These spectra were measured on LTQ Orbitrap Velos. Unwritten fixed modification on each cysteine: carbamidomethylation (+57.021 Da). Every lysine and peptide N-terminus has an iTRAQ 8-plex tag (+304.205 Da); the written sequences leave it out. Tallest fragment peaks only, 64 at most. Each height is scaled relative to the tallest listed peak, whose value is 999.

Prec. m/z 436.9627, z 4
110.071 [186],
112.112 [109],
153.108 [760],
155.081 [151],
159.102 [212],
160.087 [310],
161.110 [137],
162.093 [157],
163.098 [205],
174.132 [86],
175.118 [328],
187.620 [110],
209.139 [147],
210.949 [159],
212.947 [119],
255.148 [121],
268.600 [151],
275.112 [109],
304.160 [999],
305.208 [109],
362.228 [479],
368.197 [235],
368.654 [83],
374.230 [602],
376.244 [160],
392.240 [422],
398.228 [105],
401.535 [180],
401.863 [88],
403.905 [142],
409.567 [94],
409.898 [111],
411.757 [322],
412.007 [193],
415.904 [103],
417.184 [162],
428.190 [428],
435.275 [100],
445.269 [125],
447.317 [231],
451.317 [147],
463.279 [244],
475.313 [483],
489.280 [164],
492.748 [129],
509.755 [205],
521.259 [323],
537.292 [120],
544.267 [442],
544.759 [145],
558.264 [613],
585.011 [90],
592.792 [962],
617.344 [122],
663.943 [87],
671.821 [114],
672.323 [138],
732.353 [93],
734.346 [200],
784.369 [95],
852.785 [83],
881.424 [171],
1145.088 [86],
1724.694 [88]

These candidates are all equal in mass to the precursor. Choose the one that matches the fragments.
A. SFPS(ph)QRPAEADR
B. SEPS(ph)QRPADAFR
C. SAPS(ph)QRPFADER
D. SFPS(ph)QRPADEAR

C fits best.

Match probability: 0.99
Annotation: y_1 at 175.118, y_2 at 304.160, y_6 at 734.346, y_8++ at 509.755, y_10+++ at 428.190, b_1 at 392.240, b_2 at 463.279, y_9-H3PO4++ at 544.267, y_10-H3PO4++ at 592.792, b_2-H2O at 445.269, intact tag at 305.208